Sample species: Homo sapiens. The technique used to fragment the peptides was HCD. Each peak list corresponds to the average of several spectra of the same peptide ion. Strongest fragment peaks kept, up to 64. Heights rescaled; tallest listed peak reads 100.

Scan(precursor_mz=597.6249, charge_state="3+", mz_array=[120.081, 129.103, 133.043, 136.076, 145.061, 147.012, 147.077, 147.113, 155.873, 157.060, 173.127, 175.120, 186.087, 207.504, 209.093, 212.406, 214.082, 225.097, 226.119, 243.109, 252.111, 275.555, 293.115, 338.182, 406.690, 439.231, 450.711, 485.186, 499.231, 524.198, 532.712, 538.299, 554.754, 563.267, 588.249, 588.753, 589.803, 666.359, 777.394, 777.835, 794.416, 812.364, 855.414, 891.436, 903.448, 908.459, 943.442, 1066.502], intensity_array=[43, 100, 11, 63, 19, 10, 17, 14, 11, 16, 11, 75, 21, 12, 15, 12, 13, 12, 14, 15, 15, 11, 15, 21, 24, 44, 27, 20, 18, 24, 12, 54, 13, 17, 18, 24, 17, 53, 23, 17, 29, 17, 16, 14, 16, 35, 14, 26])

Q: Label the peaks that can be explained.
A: y1 +R = 175.120 | y2 +Y = 338.182 | y3 +T = 439.231 | y4 +V = 538.299 | y5 +Q = 666.359 | y6 +Q = 794.416 | y7 +N = 908.459 | b7 = 812.364 | b7++ = 406.690 | b9++ +AN = 499.231 | b10++ +Q = 563.267 | y6-NH3 = 777.394 | y7-NH3 = 891.436 | b10-NH3++ = 554.754 | internal AN = 186.087 | internal HS = 225.097 | internal NQ = 243.109 | imm. C(cam) = 133.043 | imm. Y = 136.076

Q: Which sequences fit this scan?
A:
#1 KIHSDC(cam)AANQQVTYR 0.99